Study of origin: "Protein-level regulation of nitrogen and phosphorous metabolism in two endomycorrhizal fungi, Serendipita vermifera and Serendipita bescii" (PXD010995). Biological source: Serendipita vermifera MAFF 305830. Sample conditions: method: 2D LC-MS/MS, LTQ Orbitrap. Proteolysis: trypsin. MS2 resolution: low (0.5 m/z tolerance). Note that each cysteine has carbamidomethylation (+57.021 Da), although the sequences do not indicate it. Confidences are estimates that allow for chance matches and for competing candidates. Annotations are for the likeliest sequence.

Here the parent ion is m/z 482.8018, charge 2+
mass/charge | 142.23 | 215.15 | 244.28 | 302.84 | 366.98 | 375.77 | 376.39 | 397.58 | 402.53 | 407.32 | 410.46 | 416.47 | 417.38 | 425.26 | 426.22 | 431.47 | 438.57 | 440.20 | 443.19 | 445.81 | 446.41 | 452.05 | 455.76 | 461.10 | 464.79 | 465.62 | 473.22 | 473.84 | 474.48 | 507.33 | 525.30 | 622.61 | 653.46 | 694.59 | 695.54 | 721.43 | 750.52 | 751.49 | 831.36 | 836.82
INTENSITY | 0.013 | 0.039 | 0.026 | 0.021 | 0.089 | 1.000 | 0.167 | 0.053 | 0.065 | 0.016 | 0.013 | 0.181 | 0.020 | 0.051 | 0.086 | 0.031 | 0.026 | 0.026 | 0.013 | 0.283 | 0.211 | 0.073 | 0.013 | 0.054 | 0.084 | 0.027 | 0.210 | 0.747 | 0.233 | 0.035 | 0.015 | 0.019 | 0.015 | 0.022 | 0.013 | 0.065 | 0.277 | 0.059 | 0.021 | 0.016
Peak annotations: {"215.15": "b(2)", "244.28": "y(2)", "375.77": "y(7) 2+", "426.22": "y(8) 2+", "440.20": "y(4)", "473.84": "parent-H2O 2+", "507.33": "b(5)-H2O", "525.30": "b(5)", "721.43": "b(7)", "750.52": "y(7)", "751.49": "y(7) isotope"}
Suggested sequence: LTPGRPVPK
Conf.: secure
Mods: none | Precursor mass error: +2.6 ppm | Share of listed intensity explained: 54% | Bonds covered: 4 of 8 | Source protein: Glycosyltransferase family 4 protein (M408DRAFT_76867, A0A0C2X2T2) | Position in protein: 173-181 | Taxon: Serendipita vermifera | Order not fixed by the main ion series: P3-R5, P6-V7, P8-K9